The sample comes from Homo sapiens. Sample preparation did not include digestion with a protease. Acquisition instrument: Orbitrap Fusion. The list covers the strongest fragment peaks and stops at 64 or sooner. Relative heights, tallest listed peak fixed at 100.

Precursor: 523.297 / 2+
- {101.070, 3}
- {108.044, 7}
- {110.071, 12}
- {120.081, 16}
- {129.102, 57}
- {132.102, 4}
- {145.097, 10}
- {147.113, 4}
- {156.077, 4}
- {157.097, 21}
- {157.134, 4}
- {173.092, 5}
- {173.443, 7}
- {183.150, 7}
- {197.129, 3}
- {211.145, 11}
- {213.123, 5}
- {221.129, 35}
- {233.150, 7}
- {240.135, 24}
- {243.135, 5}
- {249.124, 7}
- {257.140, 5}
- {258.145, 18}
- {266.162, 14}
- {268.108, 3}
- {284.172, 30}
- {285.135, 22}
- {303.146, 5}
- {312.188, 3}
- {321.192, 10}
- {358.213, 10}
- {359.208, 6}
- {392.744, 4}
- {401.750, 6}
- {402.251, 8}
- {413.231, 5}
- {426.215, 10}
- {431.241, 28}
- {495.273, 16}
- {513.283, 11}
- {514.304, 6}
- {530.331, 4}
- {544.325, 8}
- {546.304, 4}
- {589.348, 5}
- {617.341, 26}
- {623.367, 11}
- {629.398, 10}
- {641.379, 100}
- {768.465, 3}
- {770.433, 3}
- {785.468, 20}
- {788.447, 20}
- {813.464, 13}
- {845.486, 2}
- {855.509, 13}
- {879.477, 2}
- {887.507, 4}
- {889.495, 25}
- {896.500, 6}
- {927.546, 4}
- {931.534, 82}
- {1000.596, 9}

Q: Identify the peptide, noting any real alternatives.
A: GVTFPIFHK
Match probability: 99%

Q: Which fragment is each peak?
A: 147.11 [y1 +K] | 284.17 [y2 +H] | 431.24 [y3 +F] | 544.33 [y4 +I] | 641.38 [y5 +P] | 321.19 [y5 2+] | 788.45 [y6 +F] | 889.50 [y7 +T] | 157.10 [b2 +GV] | 258.15 [b3 +T] | 266.16 [y2-H2O] | 413.23 [y3-H2O] | 240.14 [b3-H2O] | 129.10 [a2] | 183.15 [internal PI-CO] | 211.15 [internal PI] | 221.13 [internal TF-CO] | 249.12 [internal TF] | 257.14 [internal FH-CO] | 285.14 [internal FH] | 358.21 [internal FPI] | 495.27 [internal PIFH] | 110.07 [immonium H] | 120.08 [immonium F]

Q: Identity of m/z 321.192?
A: Identity of m/z 321.192: y5 2+ - the last 5 residues (PIFHK), charge 2+.

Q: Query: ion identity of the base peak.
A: The ion at m/z 641.379 is y5, corresponding to the last 5 residues (PIFHK), charge 1+.

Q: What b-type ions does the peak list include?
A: b2 and b3.